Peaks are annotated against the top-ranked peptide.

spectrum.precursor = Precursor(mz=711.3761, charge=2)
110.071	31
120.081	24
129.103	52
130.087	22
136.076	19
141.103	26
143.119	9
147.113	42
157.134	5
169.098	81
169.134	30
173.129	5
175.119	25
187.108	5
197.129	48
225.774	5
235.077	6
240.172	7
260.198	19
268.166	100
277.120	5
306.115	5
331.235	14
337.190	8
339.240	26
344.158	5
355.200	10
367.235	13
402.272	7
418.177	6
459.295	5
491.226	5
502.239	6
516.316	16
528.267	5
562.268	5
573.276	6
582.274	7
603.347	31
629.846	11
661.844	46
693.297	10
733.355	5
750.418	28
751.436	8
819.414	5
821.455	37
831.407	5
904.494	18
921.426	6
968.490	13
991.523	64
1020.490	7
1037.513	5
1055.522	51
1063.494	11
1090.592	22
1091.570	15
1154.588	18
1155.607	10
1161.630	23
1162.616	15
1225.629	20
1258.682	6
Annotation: 147.113 [y1+ +K], 260.198 [y2+ +L], 331.235 [y3+ +A], 402.272 [y4+ +A], 459.295 [y5+ +G], 516.316 [y6+ +G], 603.347 [y7+ +S], 750.418 [y8+ +F], 821.455 [y9+ +A], 968.490 [y10+ +M(ox)], 1055.522 [y11+ +S], 528.267 [y11++], 1154.588 [y12+ +V], 1225.629 [y13+ +A], 661.844 [y14++ +P], 197.129 [b2+ +VP], 268.166 [b3+ +A], 367.235 [b4+ +V], 819.414 [b8+], 1020.490 [b11+ +SGG], 129.103 [y1-H2O+], 130.087 [y1-NH3+], 904.494 [y10-CH4SO+], 991.523 [y11-CH4SO+], 1037.513 [y11-H2O+], 1090.592 [y12-CH4SO+], 1161.630 [y13-CH4SO+], 1258.682 [y14-CH4SO+], 629.846 [y14-CH4SO++], 169.134 [a2+], 240.172 [a3+], 339.240 [a4+], 141.103 [int PA-CO], 169.098 [int PA], 187.108 [int VS], 235.077 [int SM(ox)], 306.115 [int SM(ox)A], 355.200 [int PAVS], 573.276 [int PAVSM(ox)A], 120.081 [F immonium]
Likeliest peptide: VPAVSM(ox)AFSGGAALK
Probability: 99%
Calculated mass: 1420.7384 Da; Precursor mass error: -0.6 ppm; Matched intensity: 81%; Bond coverage: 14 of 14; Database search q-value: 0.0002; Precursor neutral mass: 1420.738 Da

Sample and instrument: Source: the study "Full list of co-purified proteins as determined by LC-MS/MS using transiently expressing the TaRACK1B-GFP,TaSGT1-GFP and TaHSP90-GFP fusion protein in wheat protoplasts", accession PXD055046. The sample comes from Triticum aestivum. Recorded for this sample: material: protoplasts; genotype: transient expression of TaSGT1-GFP; treatment: bait TaSGT1-GFP; time: 16 h after transfection; extract: immunoprecipitation eluate. Digestion protease: trypsin. Peptide fragmentation: HCD.